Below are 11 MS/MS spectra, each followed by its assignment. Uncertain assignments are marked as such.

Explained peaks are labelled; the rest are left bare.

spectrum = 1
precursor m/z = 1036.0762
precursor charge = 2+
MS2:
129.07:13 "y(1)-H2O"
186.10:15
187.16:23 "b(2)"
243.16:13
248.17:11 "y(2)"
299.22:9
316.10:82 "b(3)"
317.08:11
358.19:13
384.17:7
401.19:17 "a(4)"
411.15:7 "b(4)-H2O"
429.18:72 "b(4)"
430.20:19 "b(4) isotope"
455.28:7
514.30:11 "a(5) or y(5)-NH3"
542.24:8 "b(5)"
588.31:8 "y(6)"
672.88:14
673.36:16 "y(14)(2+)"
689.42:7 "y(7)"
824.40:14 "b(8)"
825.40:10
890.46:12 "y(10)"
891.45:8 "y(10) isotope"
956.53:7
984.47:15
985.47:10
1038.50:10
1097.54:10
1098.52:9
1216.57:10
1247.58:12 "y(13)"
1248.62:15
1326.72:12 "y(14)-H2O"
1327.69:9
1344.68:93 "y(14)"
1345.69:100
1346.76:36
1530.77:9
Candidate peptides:
  ADELIGKPPIFGGSTGGLLTK - near certain, 99%
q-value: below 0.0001

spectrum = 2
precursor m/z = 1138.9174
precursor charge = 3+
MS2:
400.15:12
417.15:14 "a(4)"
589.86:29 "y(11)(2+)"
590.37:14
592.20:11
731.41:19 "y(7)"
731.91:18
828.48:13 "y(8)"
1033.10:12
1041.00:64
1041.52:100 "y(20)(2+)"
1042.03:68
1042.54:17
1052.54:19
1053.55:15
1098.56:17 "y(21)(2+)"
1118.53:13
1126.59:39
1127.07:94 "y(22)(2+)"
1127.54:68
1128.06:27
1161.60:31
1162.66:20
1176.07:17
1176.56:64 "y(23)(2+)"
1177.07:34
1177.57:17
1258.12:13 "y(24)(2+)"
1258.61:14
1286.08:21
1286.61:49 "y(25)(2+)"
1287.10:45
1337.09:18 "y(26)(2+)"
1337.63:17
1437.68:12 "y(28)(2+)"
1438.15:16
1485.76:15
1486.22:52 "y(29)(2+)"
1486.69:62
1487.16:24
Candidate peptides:
  GSNWPSNTGYVGNPGGFFNGLLPPRPSVIGVTR - very likely, 90%
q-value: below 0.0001

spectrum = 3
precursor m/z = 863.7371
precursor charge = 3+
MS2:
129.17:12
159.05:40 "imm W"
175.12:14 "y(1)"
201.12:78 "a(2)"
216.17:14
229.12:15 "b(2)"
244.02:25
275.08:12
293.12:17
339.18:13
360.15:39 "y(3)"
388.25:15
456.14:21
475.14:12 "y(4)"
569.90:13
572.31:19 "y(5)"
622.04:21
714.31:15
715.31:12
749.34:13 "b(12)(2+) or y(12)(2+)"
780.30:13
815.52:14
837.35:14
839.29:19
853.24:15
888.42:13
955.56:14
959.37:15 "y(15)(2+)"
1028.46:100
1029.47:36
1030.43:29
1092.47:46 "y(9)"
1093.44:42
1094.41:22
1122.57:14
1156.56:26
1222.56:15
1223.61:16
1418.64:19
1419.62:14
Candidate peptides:
  DLGWEAEYEYIKPYIM(ox)PDGQR - very likely, 90%
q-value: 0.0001

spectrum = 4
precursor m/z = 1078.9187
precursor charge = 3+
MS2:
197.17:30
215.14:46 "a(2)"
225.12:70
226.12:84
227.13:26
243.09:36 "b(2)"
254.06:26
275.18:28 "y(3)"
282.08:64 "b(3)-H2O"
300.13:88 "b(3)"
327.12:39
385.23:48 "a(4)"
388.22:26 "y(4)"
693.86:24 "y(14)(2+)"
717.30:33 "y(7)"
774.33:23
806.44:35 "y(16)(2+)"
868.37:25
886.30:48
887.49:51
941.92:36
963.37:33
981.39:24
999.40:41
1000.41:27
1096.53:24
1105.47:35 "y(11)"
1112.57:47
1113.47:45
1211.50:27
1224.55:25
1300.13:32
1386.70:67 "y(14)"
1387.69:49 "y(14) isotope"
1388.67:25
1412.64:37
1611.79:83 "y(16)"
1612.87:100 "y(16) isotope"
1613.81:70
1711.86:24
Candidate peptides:
  EIGLPQTTAEEEILVPKPLASTSIAEEIAGK - very likely, 90%
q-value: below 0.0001

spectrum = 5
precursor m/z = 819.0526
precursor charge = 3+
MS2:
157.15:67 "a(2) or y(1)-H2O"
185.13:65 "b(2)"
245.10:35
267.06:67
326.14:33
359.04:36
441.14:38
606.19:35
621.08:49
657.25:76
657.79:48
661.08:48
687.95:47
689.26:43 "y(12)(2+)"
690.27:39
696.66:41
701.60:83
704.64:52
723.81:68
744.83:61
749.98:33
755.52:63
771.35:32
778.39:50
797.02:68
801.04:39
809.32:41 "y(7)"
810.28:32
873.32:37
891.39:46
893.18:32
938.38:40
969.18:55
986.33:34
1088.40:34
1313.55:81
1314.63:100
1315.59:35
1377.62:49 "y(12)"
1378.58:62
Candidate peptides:
  ALFFDENLQPEVDKSGDDIM(ox)R - very likely, 90%
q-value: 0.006

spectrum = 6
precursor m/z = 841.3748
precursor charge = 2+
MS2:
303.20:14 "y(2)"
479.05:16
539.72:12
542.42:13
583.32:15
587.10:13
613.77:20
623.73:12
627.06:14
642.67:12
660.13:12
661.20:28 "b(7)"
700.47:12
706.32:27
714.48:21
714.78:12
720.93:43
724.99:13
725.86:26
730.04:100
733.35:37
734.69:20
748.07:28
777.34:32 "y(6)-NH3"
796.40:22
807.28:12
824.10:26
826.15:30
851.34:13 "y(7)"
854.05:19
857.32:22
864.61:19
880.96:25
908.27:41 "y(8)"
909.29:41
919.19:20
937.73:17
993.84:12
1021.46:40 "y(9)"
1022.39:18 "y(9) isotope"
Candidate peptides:
  ATSGDTQLGGNDFDQR - very likely, 90%
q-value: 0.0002

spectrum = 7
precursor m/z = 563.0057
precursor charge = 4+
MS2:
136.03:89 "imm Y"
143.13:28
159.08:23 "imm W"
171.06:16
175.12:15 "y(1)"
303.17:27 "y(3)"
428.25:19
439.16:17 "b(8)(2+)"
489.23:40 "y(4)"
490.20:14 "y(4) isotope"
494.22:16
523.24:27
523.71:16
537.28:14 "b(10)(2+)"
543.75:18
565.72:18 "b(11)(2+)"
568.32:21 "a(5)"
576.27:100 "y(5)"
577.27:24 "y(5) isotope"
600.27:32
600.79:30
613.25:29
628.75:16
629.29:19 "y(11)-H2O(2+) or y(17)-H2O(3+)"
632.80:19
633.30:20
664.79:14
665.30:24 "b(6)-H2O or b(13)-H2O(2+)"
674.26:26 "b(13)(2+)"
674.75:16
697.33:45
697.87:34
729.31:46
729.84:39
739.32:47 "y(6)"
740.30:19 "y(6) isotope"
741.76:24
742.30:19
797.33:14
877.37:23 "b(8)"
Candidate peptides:
  DMVHISHGPVGC(cam)GYYSWAGR - near certain, 99%
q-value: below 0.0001

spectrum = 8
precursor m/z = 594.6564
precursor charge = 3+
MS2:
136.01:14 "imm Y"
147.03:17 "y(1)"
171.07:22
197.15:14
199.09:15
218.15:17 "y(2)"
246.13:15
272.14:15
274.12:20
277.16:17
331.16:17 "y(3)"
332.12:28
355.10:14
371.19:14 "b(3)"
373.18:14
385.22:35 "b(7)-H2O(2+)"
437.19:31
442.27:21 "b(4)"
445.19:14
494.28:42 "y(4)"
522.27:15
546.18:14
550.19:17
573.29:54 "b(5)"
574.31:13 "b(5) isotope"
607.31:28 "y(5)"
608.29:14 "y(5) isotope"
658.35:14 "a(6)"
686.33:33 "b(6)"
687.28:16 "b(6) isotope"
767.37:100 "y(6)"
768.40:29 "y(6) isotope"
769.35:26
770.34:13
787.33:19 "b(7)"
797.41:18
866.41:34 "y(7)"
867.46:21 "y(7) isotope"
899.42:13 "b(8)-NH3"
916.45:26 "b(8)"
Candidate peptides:
  KLEAMLTEVC(cam)IYLAK - near certain, 99%
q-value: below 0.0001

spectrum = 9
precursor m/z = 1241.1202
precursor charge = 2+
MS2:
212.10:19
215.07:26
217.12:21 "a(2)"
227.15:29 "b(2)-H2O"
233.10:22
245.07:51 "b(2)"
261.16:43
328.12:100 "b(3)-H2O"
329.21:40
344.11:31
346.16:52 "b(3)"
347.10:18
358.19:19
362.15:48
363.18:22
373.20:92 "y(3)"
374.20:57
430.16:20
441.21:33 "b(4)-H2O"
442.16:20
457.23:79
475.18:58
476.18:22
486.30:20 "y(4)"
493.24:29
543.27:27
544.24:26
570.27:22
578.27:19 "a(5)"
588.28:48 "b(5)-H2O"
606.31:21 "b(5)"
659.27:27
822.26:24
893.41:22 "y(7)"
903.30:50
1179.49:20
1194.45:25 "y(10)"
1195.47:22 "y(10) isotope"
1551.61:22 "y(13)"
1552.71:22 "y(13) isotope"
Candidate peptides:
  LMTIFLPNPFLGEDEDYLPEK - very likely, 90%
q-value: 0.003

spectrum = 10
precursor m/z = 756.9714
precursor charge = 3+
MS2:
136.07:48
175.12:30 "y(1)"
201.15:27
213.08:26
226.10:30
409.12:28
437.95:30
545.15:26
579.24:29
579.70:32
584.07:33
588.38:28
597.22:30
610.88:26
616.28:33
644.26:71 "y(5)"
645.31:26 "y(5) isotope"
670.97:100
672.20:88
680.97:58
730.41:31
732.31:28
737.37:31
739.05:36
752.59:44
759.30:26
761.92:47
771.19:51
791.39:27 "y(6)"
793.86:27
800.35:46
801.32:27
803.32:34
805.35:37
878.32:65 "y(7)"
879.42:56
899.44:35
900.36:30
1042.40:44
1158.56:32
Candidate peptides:
  NC(cam)DNDSM(ox)MFLM(ox)SFPEKDR - long shot, 20%
  NC(cam)DNDSM(ox)M(ox)FLMSFPEKDR - long shot, 20%
  NC(cam)DNDSMM(ox)FLM(ox)SFPEKDR - long shot, 20%
  other - toss-up, 40%
Too few site-determining ions to place the modification firmly.

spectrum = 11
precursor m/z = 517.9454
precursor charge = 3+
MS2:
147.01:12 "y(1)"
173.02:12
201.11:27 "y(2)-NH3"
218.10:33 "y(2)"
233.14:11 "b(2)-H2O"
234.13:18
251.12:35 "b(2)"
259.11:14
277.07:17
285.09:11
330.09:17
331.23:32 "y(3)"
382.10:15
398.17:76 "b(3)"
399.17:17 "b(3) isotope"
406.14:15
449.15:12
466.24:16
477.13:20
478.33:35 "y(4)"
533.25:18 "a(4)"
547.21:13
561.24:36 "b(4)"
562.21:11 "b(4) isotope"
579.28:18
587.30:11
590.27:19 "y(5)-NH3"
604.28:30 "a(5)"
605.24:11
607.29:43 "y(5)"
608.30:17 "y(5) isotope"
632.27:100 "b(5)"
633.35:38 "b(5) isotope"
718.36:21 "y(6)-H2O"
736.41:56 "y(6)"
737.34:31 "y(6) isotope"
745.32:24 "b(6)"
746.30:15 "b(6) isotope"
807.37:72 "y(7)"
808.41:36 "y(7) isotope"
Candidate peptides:
  LHFYAIAEEFLAK - near certain, 99%
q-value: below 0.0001

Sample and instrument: Source organism: Trichodesmium erythraeum IMS101. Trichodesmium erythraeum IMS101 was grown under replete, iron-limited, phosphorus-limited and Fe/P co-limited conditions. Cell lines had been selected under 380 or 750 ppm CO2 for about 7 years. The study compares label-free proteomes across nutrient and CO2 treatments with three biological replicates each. Conditions of this sample: strain: IMS101. Digested with trypsin. Instrument = Orbitrap Fusion. Fragment tolerance: 0.5 m/z.